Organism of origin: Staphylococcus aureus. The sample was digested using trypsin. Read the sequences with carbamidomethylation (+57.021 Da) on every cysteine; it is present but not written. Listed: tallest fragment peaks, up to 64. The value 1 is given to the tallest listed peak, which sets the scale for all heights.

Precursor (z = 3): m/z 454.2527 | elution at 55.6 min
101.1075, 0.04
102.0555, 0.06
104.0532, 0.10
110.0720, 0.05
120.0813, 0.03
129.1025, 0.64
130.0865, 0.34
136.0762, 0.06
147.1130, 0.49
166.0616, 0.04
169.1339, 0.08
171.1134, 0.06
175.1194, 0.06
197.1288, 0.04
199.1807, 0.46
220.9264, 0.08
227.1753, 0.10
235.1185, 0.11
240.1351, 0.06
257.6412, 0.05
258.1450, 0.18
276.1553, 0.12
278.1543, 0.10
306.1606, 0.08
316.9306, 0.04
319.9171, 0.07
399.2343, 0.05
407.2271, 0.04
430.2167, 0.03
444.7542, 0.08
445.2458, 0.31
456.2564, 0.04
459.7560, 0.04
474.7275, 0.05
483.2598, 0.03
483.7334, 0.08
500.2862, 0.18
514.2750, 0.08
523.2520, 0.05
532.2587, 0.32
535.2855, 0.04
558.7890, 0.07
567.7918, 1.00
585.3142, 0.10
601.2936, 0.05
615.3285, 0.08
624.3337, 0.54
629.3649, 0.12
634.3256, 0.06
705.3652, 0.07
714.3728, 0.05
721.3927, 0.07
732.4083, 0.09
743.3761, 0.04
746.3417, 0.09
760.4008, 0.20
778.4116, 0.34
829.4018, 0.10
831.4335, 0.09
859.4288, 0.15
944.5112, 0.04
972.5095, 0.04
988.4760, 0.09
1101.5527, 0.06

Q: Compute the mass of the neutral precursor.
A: Result 1359.736 Da; calc: (m/z − 1.00728) × 3.

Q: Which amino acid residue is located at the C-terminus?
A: K (lysine).

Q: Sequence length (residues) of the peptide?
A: The peptide is 12 residues long.

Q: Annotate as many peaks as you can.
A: y1 = 147.1130; y2 = 276.1553; y8++ = 459.7560; y10++ = 567.7918; y11++ = 624.3337; b2 = 227.1753; b9 = 972.5095; y1-H2O = 129.1025; y1-NH3 = 130.0865; y2-H2O = 258.1450; y10-H2O++ = 558.7890; y11-H2O++ = 615.3285; a2 = 199.1807; a9 = 944.5112; immonium K = 101.1075; immonium E = 102.0555

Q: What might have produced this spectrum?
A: ILSERTGQSIEK [99%]

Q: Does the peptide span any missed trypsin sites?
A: 1 missed: after R5.

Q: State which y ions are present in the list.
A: y1, y2, y8, y10 and y11.

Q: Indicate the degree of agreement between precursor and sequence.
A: The m/z should be 454.2525 in theory, so the error is +0.4 ppm.

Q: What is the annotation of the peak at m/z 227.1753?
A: m/z 227.1753: b2, the first 2 residues (IL), charge 1+.